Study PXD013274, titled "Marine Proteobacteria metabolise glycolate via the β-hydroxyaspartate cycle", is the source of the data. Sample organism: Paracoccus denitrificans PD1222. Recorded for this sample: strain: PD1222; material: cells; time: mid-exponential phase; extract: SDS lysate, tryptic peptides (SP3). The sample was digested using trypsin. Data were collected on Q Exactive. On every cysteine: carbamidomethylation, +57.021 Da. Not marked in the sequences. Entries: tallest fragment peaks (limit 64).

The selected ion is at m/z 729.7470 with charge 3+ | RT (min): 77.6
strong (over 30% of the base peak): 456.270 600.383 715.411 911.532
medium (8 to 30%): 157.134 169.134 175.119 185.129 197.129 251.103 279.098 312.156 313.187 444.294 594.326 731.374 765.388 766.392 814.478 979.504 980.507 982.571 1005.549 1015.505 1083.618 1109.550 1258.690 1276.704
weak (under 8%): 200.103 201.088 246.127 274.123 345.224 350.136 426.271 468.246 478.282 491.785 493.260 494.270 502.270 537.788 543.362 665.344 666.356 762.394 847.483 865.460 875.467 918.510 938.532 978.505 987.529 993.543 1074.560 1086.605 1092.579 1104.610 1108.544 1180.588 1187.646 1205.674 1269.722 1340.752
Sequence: IAQLNLGHASVTAPVDGVVVAR
Est. probability: 99%
Mods: none | Calculated mass: 2186.2172 Da | Bond coverage: 16 of 21 | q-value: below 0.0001 | Protein's organism: Paracoccus denitrificans
Peaks accounted for:
175.119,y1
345.224,y3
444.294,y4
543.362,y5
600.383,y6
715.411,y7
814.478,y8
911.532,y9
456.270,y9^2
982.571,y10
491.785,y10^2
1083.618,y11
1269.722,y13
1340.752,y14
185.129,b2
313.187,b3
426.271,b4
847.483,b8
918.510,b9
1005.549,b10
1104.610,b11
1205.674,b12
1276.704,b13
993.543,y20-NH3^2
987.529,b10-H2O
494.270,b10-H2O^2
1086.605,b11-H2O
1187.646,b12-H2O
594.326,b12-H2O^2
1258.690,b13-H2O
157.134,a2
169.134,PV-CO internal
197.129,PV internal
200.103,AQ internal
312.156,PVD internal
468.246,PVDGV internal